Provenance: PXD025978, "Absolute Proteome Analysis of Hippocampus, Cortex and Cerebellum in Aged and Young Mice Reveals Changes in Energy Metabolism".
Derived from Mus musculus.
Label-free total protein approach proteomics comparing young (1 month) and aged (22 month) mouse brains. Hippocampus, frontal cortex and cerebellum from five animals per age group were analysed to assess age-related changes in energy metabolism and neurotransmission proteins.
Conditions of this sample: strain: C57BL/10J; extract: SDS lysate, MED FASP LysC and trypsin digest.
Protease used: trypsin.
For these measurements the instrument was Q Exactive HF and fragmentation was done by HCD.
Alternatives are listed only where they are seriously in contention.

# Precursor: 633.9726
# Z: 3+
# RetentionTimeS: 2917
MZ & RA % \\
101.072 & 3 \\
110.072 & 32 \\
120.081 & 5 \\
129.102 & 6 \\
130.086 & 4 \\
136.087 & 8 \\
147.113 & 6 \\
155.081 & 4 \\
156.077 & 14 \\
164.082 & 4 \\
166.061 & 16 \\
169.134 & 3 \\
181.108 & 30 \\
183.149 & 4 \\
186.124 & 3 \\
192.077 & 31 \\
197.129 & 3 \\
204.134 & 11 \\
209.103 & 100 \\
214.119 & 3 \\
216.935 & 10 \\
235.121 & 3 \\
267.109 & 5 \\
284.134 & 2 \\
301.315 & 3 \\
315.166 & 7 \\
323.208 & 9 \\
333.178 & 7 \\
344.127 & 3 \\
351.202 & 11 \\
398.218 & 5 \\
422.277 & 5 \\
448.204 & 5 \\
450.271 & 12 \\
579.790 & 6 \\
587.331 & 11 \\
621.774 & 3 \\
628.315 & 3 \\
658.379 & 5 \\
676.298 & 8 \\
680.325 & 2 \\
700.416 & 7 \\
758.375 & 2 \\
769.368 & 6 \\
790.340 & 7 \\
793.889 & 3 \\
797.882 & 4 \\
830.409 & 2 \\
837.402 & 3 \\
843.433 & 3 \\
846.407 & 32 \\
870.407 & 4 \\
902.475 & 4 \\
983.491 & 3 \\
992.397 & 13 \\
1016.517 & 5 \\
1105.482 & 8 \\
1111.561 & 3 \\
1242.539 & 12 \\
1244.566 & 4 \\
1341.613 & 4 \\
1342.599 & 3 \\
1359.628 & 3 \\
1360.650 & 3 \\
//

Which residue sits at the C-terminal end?
Lysine [K].

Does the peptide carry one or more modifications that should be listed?
No.

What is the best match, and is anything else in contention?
{"AHPGPVVHISDNPMDEGK": "very strong"}

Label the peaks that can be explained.
147.113 is y1 | 204.134 is y2 | 333.178 is y3 | 448.204 is y4 | 676.298 is y6 | 790.340 is y7 | 992.397 is y9 | 1105.482 is y10 | 1242.539 is y11 | 621.774 is y11^2 | 1341.613 is y12 | 769.368 is y14^2 | 797.882 is y15^2 | 846.407 is y16^2 | 209.103 is b2 | 398.218 is b8^2 | 129.102 is y1-H2O | 130.086 is y1-NH3 | 186.124 is y2-H2O | 315.166 is y3-H2O | 837.402 is y16-H2O^2 | 181.108 is a2 | 155.081 is internal-PG | 169.134 is internal-PV-CO | 197.129 is internal-PV | 235.121 is internal-HP | 344.127 is internal-PMD | 351.202 is internal-PGPV | 450.271 is internal-PGPVV | 587.331 is internal-PGPVVH | 110.072 is immonium H

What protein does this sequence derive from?
Syntaxin-binding protein 5 (Stxbp5, Q8K400), residues 194 to 211.

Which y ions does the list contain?
y1, y2, y3, y4, y6, y7, y9, y10, y11, y12, y14, y15 and y16.